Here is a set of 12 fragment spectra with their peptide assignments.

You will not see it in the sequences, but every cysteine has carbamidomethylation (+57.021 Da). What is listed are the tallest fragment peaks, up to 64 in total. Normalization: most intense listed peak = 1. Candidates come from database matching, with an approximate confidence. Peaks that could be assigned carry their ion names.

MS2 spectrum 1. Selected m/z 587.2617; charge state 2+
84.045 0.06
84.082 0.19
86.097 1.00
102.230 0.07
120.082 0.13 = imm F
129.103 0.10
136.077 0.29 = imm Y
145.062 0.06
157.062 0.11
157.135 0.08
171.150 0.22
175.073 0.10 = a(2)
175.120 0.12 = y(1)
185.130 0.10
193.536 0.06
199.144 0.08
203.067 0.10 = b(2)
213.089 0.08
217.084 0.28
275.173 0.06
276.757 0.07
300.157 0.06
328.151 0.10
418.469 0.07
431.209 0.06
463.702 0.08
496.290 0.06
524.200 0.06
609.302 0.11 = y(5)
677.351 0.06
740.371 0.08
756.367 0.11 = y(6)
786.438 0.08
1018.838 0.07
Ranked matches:
#1 SDSGAFGDVYR [0.90]

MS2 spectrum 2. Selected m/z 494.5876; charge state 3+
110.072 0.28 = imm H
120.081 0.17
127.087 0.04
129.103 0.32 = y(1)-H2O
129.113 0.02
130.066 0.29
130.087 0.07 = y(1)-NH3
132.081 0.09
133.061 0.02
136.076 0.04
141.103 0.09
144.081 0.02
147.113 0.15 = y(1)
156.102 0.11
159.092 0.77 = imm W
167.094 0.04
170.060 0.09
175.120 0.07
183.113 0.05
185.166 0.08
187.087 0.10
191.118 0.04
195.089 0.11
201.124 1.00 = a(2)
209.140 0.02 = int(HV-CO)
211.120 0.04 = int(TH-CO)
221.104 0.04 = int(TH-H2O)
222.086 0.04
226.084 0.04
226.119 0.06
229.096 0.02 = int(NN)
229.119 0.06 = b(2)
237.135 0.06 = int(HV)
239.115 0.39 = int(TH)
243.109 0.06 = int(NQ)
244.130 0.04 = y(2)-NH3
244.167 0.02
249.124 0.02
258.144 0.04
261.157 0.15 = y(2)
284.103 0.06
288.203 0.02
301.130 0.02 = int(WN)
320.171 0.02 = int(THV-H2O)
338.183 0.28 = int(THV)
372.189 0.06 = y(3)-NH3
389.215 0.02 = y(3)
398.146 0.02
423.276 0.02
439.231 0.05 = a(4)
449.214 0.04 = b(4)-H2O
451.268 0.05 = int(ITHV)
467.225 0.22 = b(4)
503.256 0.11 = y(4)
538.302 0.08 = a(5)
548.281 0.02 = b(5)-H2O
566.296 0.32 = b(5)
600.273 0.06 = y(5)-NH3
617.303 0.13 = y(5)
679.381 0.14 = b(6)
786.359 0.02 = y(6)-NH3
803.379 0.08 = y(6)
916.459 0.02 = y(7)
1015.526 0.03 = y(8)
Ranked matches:
#1 DITHVIWNNQNK [0.99]

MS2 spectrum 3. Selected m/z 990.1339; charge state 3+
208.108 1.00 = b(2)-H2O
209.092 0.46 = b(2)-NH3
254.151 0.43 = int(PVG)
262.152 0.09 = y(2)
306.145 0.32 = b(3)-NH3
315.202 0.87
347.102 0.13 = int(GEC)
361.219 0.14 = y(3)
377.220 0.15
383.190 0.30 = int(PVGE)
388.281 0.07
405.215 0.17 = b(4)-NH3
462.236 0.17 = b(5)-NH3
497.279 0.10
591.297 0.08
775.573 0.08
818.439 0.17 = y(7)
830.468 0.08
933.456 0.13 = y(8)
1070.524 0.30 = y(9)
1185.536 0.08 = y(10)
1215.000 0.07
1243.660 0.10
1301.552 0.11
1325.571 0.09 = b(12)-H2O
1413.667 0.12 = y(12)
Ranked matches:
#1 QPPVGECIEFGELVLDDHDNLTEVSR [0.90]

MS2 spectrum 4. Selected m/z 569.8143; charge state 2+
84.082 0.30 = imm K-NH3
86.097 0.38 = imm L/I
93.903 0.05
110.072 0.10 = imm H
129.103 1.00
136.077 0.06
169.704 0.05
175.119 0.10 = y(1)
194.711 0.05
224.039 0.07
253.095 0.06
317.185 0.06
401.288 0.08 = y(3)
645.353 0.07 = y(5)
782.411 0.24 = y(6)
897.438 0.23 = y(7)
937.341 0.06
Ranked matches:
#1 IKDHEDLLR [0.99]

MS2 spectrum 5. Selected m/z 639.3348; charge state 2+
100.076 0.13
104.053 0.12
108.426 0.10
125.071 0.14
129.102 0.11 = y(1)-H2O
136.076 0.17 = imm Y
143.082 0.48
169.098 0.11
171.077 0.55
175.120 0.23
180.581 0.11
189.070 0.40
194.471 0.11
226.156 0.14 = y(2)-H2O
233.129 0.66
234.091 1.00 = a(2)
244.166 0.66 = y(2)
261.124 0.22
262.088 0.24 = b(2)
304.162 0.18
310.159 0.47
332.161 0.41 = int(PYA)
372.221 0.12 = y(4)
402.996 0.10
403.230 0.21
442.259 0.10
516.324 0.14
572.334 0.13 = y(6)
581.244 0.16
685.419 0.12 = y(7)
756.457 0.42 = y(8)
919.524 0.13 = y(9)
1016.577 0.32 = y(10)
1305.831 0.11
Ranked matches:
#1 CTPYAISLGAPK [0.90]

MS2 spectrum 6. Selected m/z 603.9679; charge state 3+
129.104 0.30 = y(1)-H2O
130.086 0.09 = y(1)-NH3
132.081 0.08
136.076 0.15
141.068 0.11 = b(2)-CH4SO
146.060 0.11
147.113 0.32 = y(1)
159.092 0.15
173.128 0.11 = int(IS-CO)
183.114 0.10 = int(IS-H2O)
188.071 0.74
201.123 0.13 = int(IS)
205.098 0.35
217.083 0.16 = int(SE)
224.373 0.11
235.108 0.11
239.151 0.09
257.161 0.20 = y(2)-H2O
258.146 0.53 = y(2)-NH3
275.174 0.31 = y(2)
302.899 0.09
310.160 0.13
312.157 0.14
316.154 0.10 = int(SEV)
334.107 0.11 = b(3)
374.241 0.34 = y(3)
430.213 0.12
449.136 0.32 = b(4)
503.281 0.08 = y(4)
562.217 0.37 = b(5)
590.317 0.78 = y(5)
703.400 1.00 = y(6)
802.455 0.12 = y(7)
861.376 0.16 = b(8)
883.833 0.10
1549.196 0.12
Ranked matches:
#1 M[+15.9949]GEDLIADFVISEVQK [0.99]

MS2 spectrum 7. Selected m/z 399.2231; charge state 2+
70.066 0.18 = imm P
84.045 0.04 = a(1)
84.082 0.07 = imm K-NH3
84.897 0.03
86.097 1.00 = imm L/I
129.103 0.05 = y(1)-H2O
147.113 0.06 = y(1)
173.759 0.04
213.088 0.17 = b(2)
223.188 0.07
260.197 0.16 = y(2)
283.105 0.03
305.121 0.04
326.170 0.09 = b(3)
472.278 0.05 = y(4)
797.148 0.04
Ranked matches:
#1 [-17.0265]-QTLPDIK [0.99]

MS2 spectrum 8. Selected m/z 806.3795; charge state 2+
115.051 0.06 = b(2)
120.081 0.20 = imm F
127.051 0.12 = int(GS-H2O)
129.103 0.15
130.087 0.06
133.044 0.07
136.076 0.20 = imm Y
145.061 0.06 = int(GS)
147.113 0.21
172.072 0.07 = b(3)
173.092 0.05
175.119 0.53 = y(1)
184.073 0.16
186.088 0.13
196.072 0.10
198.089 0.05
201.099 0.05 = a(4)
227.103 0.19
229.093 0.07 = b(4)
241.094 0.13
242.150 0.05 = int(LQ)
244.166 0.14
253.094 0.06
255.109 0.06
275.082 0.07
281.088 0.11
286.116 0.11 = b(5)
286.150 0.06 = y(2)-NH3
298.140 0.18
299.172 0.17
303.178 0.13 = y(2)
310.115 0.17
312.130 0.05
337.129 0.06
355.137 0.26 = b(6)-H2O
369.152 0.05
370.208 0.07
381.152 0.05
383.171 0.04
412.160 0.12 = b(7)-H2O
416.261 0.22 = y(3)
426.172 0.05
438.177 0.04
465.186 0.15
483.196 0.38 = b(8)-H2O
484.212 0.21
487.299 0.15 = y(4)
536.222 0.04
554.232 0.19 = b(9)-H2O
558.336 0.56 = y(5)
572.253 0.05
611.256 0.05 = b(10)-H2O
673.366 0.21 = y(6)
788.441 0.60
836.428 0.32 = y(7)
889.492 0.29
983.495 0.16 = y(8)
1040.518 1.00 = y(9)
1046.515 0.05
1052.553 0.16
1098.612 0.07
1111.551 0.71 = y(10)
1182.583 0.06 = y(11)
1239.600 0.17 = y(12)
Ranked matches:
#1 GGGGGSGAAGFYDAALQR [0.99]

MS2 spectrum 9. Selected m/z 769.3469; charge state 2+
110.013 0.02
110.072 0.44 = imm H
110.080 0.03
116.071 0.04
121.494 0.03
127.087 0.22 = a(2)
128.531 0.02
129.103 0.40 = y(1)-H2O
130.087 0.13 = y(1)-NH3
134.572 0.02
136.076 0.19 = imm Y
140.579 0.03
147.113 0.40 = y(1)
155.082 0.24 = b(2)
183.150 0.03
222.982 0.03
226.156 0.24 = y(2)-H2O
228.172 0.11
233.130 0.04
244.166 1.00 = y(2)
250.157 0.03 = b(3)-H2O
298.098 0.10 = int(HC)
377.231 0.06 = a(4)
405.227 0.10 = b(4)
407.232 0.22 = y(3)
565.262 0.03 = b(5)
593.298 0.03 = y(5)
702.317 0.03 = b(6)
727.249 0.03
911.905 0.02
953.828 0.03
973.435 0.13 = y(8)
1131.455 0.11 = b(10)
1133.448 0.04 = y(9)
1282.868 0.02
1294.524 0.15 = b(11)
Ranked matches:
#1 GPIHCHNEADYPK [0.99]

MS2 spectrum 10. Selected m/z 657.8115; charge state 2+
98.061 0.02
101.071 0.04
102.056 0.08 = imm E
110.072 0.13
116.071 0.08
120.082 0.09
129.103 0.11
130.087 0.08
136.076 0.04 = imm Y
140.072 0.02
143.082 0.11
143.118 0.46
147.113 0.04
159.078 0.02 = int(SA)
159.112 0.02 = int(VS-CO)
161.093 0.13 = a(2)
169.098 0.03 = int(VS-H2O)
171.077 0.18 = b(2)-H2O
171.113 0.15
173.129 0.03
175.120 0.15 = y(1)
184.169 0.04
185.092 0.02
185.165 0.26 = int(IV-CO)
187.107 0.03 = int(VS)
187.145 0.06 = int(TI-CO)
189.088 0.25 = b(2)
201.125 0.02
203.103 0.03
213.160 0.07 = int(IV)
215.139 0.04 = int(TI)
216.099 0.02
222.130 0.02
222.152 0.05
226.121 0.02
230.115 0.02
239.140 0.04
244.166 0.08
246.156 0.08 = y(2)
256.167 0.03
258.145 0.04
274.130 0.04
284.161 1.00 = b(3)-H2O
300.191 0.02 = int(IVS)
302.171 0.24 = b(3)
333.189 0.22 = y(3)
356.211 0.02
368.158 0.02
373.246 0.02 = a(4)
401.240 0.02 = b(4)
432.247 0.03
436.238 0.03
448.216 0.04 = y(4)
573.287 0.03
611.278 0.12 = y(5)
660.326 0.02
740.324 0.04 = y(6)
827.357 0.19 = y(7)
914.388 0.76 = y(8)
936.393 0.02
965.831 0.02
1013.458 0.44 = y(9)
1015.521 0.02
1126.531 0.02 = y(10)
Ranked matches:
#1 STIVSSEYDSAR [0.99]

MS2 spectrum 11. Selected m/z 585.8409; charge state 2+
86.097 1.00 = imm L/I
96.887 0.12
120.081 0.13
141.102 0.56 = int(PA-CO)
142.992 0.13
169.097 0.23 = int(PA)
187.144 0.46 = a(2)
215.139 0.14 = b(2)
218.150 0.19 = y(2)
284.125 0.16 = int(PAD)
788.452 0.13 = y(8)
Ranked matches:
#1 LTPADASALLAK [0.90]

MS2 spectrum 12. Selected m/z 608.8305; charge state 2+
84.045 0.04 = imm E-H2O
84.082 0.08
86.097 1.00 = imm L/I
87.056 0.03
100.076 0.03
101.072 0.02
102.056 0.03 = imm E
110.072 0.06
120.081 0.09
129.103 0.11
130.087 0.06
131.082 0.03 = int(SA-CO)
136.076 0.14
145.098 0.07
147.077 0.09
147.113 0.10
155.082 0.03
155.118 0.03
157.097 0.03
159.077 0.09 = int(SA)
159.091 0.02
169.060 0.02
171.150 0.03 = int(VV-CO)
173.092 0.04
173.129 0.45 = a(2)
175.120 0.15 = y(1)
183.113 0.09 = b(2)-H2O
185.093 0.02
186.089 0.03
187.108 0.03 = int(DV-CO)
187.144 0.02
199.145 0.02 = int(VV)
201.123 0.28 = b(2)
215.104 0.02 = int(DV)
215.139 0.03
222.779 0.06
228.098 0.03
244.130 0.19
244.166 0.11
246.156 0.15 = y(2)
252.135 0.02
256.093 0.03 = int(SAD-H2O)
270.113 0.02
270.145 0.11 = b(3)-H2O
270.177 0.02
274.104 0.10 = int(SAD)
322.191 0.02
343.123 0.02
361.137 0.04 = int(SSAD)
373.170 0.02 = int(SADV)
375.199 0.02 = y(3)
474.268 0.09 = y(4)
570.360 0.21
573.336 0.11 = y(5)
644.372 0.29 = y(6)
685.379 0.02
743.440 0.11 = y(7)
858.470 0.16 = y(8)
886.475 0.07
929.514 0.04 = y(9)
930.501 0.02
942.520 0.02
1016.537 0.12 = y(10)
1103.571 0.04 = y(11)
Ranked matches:
#1 ISSADVAVVEAR [0.99]

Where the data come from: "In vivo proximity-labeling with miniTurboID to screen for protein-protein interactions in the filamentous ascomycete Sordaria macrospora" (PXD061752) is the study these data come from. The sample comes from Sordaria macrospora. Mycelium grown 3 days in BMM, biotin pulse; lysis, Strep-Tactin affinity capture of biotinylated proteins, SDS-PAGE, in-gel trypsin digestion, C18 StageTips; nanoLC C18 on Q Exactive HF, data-dependent top10 HCD; MaxQuant LFQ. Proteins were cut into peptides with trypsin. The experiment used Q Exactive HF as its mass spectrometer. Fragments with a clear isotope pattern were recalculated as singly charged ions.